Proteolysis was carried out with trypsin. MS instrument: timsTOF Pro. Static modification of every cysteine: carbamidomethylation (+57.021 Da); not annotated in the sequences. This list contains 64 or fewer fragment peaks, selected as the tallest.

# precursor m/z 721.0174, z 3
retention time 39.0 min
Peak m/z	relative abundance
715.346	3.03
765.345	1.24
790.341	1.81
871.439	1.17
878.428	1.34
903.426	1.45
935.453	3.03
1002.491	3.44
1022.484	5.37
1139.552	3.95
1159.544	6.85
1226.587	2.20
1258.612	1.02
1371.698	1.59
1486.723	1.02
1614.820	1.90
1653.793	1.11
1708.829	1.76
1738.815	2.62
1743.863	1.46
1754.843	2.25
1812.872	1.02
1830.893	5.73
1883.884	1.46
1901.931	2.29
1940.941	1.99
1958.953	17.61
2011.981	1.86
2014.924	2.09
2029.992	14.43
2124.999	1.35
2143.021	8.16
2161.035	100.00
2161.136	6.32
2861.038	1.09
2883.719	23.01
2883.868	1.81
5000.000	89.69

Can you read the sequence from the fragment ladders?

The precursor ion at m/z 721.0174 carries charge 3+, so its neutral mass is 2160.030 Da.

y ions read from the C-terminal end; the starting point is water plus a proton (19.018):
y? 765.345: +746.327 = a stretch that the mass alone does not identify
y? 878.428: +113.083 = L/I
y? 935.453: +57.025 = G
y? 1022.484: +87.031 = S
y? 1159.544: +137.060 = H
y? 1258.612: +99.068 = V
y? 1371.698: +113.086 = L/I
y? 1486.723: +115.025 = D
y? 1614.820: +128.097 = K
y? 1743.863: +129.043 = E
y? 1830.893: +87.030 = S
y? 1901.931: +71.038 = A
y? 1958.953: +57.022 = G
y? 2029.992: +71.039 = A
Going from the last y ion to the whole peptide (MH+): 131.05 = M

b-ion series, N-terminus onward, starting at 1.007 (a proton):
b? 790.341: +789.334 = a stretch that the mass alone does not identify
b? 903.426: +113.085 = L/I
b? 1002.491: +99.065 = V
b? 1139.552: +137.061 = H
b? 1226.587: +87.035 = S
b? 1653.793: +427.206 = a stretch that the mass alone does not identify
b? 1754.843: +101.050 = T
b? 2014.924: +260.081 = tentatively E + M, order unknown
What is left from the last b ion to MH+ less water: 128.10 = K

Between the cleavages of b 1653.793 and y 765.345, by the precursor mass: 257.09 = tentatively C(+57.02) + P, or E + Q, order unknown

Reading, N- to C-terminus: MAGASEKDLVHSGL[gap 257.09]T[gap 260.081]K (unresolved stretches are given as masses). Each L may be isoleucine.

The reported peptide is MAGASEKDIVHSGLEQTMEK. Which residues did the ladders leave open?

EQ weighs 257.101, for the gap of 257.09.
ME weighs 260.083, for the gap of 260.081.
Total: 2160.019 Da calculated, 2160.030 Da from the precursor.

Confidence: 0.99
Peak identities:
715.346 precursor-17(3+)
765.345 y6
790.341 b8
878.428 y7
903.426 b9
935.453 y8
1002.491 b10
1022.484 y9
1139.552 b11
1159.544 y10
1226.587 b12
1258.612 y11
1371.698 y12
1486.723 y13
1614.820 y14
1653.793 b16
1743.863 y15
1754.843 b17
1812.872 y16-18
1830.893 y16
1901.931 y17
1940.941 y18-18
1958.953 y18
2011.981 y19-18
2014.924 b19
2029.992 y19
2161.035 precursor